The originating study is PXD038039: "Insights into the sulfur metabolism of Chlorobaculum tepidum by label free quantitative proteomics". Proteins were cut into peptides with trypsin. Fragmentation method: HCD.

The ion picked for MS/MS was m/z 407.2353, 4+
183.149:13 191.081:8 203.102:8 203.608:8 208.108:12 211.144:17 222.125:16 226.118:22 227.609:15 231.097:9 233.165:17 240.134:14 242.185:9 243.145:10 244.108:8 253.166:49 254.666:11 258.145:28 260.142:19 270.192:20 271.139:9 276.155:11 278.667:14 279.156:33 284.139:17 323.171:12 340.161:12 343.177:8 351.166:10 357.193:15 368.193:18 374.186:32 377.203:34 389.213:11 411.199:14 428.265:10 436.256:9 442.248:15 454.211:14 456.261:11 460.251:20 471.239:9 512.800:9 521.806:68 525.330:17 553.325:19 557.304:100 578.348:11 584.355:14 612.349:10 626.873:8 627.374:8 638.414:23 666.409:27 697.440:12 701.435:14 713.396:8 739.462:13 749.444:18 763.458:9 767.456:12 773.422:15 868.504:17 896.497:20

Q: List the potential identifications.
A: MKNPLLRPWLTEK, 99%

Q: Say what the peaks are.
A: 521.806 y8++, 377.203 y3, 374.186 b3, 258.145 y2-H2O, 260.142 b2, 553.325 internal LRPW, 773.422 y6, 227.609 b4-NH3++, 454.211 b4-NH3, 276.155 y2, 578.348 y9++, 471.239 b4, 512.800 y8-H2O++, 763.458 internal PLLRPW, 627.374 y10++ M+1, 626.873 y10++

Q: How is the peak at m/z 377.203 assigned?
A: The identity of the m/z 377.203 peak is y3: the last 3 residues (TEK), charge 1+.

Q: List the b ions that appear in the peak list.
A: b2, b3 and b4.

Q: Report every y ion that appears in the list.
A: y2, y3, y6, y8, y9 and y10.